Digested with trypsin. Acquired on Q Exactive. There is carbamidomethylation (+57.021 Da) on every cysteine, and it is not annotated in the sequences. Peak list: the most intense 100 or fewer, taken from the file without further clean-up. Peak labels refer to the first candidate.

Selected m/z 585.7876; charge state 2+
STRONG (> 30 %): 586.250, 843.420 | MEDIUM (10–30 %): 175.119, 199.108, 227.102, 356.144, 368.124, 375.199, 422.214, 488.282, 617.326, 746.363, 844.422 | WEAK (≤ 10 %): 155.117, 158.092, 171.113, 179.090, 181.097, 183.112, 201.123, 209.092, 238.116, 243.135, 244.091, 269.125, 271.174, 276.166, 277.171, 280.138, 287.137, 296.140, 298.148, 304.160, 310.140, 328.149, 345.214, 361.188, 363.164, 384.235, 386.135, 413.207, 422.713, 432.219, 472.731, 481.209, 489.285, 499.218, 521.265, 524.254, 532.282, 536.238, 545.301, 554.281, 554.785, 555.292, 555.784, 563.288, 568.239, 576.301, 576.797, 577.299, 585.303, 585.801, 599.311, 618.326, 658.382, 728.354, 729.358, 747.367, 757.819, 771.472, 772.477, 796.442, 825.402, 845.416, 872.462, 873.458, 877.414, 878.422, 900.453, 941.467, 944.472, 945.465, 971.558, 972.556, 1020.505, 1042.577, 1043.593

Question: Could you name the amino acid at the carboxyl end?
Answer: Arginine [R].

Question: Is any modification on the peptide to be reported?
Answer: None.

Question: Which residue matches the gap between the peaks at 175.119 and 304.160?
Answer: That is a gap of 129.041, so it matches glutamate (E) (residue mass 129.043).

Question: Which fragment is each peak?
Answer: 175.119 y1, 304.160 y2, 375.199 y3, 488.282 y4, 617.326 y5, 746.363 y6, 843.420 y7, 422.214 y7^2, 944.472 y8, 472.731 y8^2, 521.265 y9^2, 227.102 b2, 328.149 b3, 158.092 y1-NH3, 287.137 y2-NH3, 599.311 y5-H2O, 728.354 y6-H2O, 825.402 y7-H2O, 413.207 y7-H2O^2, 209.092 b2-H2O, 310.140 b3-H2O, 536.238 b5-H2O, 199.108 a2, 243.135 internal-EI, 356.144 internal-PEE, 422.713 y7^2 M+1, 489.285 y4 M+1, 618.326 y5 M+1, 729.358 y6-H2O M+1, 747.367 y6 M+1, 844.422 y7 M+1

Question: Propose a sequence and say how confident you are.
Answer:
  EPTPEEIAER: secure, 99%